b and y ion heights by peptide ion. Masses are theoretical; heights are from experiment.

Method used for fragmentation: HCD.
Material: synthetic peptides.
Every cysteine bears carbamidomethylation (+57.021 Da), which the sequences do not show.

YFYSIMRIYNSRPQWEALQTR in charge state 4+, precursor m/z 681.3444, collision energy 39
[804.746]=100 = y19+++
[175.119]=64 = y1
[750.392]=52 = y18+++
[853.769]=51 = y20+++
[1128.580]=40 = y9
[881.455]=28 = y14++
[311.139]=22 = b2
[588.346]=19 = y5
[824.913]=19 = y13++
[903.468]=19 = y7
[717.389]=18 = y6
[686.360]=15 = y11++
[642.844]=13 = y10++
[721.381]=13 = y17+++
[743.381]=9 = y12++
[404.225]=7 = y3
[276.167]=6 = y2
[712.344]=6 = b16+++
[1031.527]=6 = y8

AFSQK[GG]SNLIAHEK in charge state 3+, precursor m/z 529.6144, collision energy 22
[684.865]=100 = y11++
[597.336]=16 = y5
[676.341]=16 = b5
[484.251]=15 = y4
[219.113]=13 = b2
[758.399]=9 = y12++
[495.754]=6 = b8++
[577.320]=5 = y9++
[456.251]=4 = y8++
[710.420]=4 = y6
[990.500]=4 = b8
[147.113]=3 = y1
[306.145]=3 = b3
[355.713]=3 = y6++
[641.349]=3 = y10++
[276.155]=2 = y2
[299.171]=2 = y5++
[413.214]=2 = y3
[439.212]=2 = b7++
[656.344]=2 = b11++
[824.462]=2 = y7
[877.416]=2 = b7
[911.495]=2 = y8

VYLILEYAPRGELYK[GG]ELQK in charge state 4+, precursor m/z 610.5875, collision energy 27
[976.018]=100 = y15++
[919.476]=71 = y14++
[854.954]=67 = y13++
[263.139]=37 = b2
[737.904]=20 = y11++
[773.423]=20 = y12++
[376.223]=15 = b3
[1032.560]=15 = y16++
[651.014]=11 = y15+++
[611.327]=7 = y9++
[759.436]=7 = y5
[147.113]=6 = y1
[688.709]=6 = y16+++
[726.404]=6 = y17+++
[517.298]=5 = y4
[689.378]=5 = y10++
[388.255]=3 = y3
[461.753]=3 = y6++
[489.307]=3 = b4
[518.295]=3 = y7++
[922.499]=3 = y6
[275.171]=2 = y2
[380.222]=2 = y5++
[570.305]=2 = y13+++
[609.848]=2 = b10++
[613.320]=2 = y14+++
[731.434]=2 = b6
[1089.102]=2 = y17++
[492.272]=1 = y11+++
[780.758]=1 = y18+++

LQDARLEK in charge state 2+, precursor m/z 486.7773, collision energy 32
[731.405]=100 = y6
[859.463]=34 = y7
[616.378]=30 = y5
[430.235]=18 = y7++
[242.150]=15 = b2
[826.442]=14 = b7
[147.113]=11 = y1
[357.177]=6 = b3
[584.315]=5 = b5
[308.692]=3 = y5++
[545.341]=3 = y4
[366.206]=1 = y6++
[697.399]=1 = b6

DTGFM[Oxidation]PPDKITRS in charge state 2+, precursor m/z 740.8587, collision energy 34
[913.510]=100 = y8
[457.259]=65 = y8++
[421.172]=25 = b4
[604.378]=21 = y5
[816.457]=21 = y7
[530.776]=18 = y9++
[274.103]=15 = b3
[217.082]=9 = b2
[408.732]=9 = y7++
[568.207]=9 = b5
[1060.546]=8 = y9
[363.199]=7 = y3
[632.821]=7 = y11++
[719.405]=7 = y6
[476.283]=6 = y4
[683.345]=6 = y12++
[262.151]=3 = y2
[688.337]=1 = b12++

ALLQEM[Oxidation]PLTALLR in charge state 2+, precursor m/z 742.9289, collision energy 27
[783.509]=100 = y7
[1059.587]=52 = y9
[650.868]=41 = y11++
[930.544]=36 = y8
[185.128]=31 = b2
[1187.645]=24 = y10
[594.326]=21 = y10++
[298.213]=17 = b3
[573.372]=14 = y5
[472.324]=13 = y4
[555.314]=12 = b5
[702.349]=12 = b6
[175.119]=8 = y1
[288.203]=8 = y2
[401.287]=8 = y3
[426.271]=8 = b4
[1300.729]=6 = y11
[465.776]=4 = y8++
[392.258]=3 = y7++
[530.297]=3 = y9++
[686.456]=3 = y6
[707.410]=3 = y12++
[912.486]=2 = b8
[1013.534]=2 = b9
[1084.571]=1 = b10

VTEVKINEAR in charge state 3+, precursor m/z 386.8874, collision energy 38
[602.326]=100 = y5
[246.156]=66 = y2
[489.242]=63 = y4
[730.421]=50 = y6
[175.119]=32 = y1
[201.123]=26 = b2
[829.489]=20 = y7
[365.714]=17 = y6++
[375.199]=9 = y3
[330.166]=3 = b3
[415.248]=3 = y7++

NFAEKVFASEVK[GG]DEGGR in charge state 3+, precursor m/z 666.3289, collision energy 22
[868.434]=100 = y15++
[533.231]=79 = y5
[775.369]=73 = y6
[262.119]=52 = b2
[437.723]=44 = y7++
[388.188]=35 = y6++
[874.438]=30 = y7
[418.204]=28 = y4
[1123.542]=28 = b10
[545.760]=24 = y9++
[289.162]=23 = y3
[832.916]=22 = y14++
[333.156]=19 = b3
[768.394]=15 = y13++
[907.467]=15 = b8
[704.347]=14 = y12++
[562.275]=13 = b10++
[654.813]=13 = y11++
[689.362]=13 = b6
[836.430]=13 = b7
[581.278]=11 = y10++
[732.878]=11 = b12++
[1090.512]=11 = y9
[1222.610]=11 = b11
[790.391]=10 = b13++
[462.198]=9 = b4
[502.244]=8 = y8++
[994.499]=8 = b9
[1003.480]=7 = y8
[590.293]=6 = b5
[611.809]=6 = b11++
[941.968]=6 = y16++
[175.119]=5 = y1
[232.140]=4 = y2
[454.237]=3 = b8++
[497.753]=3 = b9++
[1161.549]=3 = y10

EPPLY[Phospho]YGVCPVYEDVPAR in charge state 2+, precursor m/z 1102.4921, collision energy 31
[1045.531]=100 = y9
[1205.562]=86 = y10
[1361.652]=73 = y12
[343.209]=55 = y3
[442.277]=55 = y4
[1037.971]=34 = y17++
[849.410]=29 = y7
[175.119]=18 = y1
[686.347]=18 = y6
[989.444]=16 = y16++
[557.304]=15 = y5
[1304.630]=14 = y11
[1524.715]=5 = y13
[324.155]=4 = b3
[437.239]=4 = b4
[999.422]=4 = b8
[1767.745]=4 = y14

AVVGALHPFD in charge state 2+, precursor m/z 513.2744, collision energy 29
[756.367]=100 = y7
[855.436]=83 = y8
[171.113]=82 = b2
[378.166]=26 = y3
[428.222]=20 = y8++
[699.346]=12 = y6
[515.225]=11 = y4
[628.309]=11 = y5
[270.181]=10 = b3

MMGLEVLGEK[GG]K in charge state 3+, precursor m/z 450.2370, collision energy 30
[575.315]=100 = y4
[688.399]=41 = y5
[389.251]=25 = y2
[518.293]=22 = y3
[562.236]=20 = b5
[661.305]=11 = b6
[787.467]=11 = y6
[320.110]=10 = b3
[263.088]=8 = b2
[344.703]=7 = y5++
[433.194]=7 = b4
[916.510]=6 = y7
[259.650]=5 = y3++
[147.113]=3 = y1
[288.161]=2 = y4++
[515.301]=1 = y8++
[609.332]=1 = y10++
[1029.594]=1 = y8
[1086.615]=1 = y9

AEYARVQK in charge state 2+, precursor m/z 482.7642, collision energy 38
[764.441]=100 = y6
[601.378]=45 = y5
[147.113]=35 = y1
[201.087]=34 = b2
[591.289]=18 = b5
[893.484]=17 = y7
[382.724]=10 = y6++
[530.341]=10 = y4
[301.193]=7 = y5++
[690.357]=7 = b6
[818.416]=6 = b7
[447.246]=4 = y7++
[364.150]=3 = b3